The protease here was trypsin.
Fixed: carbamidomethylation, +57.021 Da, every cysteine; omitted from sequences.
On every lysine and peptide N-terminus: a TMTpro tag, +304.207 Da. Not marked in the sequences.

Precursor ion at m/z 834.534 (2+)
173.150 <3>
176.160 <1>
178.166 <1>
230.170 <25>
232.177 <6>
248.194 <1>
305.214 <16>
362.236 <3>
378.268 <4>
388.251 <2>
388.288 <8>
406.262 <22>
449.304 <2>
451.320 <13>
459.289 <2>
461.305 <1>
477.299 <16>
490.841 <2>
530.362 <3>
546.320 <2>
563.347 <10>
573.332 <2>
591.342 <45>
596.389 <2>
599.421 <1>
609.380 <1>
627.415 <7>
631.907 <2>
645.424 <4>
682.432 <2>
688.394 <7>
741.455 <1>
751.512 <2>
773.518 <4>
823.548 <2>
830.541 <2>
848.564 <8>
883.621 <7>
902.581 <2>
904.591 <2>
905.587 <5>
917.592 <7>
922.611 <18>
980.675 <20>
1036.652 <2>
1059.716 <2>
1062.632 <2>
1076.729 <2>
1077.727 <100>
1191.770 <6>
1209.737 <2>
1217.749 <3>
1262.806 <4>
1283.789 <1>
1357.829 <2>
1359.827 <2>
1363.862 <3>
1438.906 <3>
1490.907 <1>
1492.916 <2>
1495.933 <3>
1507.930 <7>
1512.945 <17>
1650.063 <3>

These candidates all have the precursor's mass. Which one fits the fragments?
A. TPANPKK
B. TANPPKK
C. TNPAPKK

B: TANPPKK. b and y ions matched: 9 for A, 14 for B and 9 for C.

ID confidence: firm, 99%
Peaks accounted for:
* 305.214 = tag ion
* 378.268 = a1
* 406.262 = b1
* 449.304 = a2
* 451.320 = y1
* 459.289 = b2-H2O
* 477.299 = b2
* 530.362 = internal PK
* 563.347 = a3
* 573.332 = b3-H2O
* 591.342 = b3
* 596.389 = y5++
* 609.380 = b6++
* 627.415 = internal PPK
* 631.907 = y6++
* 688.394 = b4
* 741.455 = internal NPPK
* 883.621 = y2
* 980.675 = y3
* 1059.716 = y4-H2O
* 1077.727 = y4
* 1191.770 = y5
* 1217.749 = b6
* 1262.806 = y6